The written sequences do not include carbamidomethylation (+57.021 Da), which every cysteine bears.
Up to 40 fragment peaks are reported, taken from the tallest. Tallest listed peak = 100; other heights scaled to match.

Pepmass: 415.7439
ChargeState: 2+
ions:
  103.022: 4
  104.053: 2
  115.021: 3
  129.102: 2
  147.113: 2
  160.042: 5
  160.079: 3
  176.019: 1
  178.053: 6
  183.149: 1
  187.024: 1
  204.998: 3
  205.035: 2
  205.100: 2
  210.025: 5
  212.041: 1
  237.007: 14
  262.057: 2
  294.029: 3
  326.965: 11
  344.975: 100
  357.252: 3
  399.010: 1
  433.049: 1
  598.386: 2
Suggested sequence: MTAGIPLK (0.90)
Elemental formula: C37H67N9O10S; Calculated monoisotopic mass: 829.4732 Da; Precursor mass error: +0.1 ppm; Intensity explained: 7%; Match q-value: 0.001; Neutral mass: 829.473 Da
Peak identities:
- Imm-M, 104.053
- y1-H2O, 129.102
- y1, 147.113
- a2, 205.100
- y3, 357.252
- y6, 598.386

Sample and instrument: Digest: trypsin. The instrument in this experiment was Orbitrap Fusion. Note that fragments of known charge are reported as if singly charged.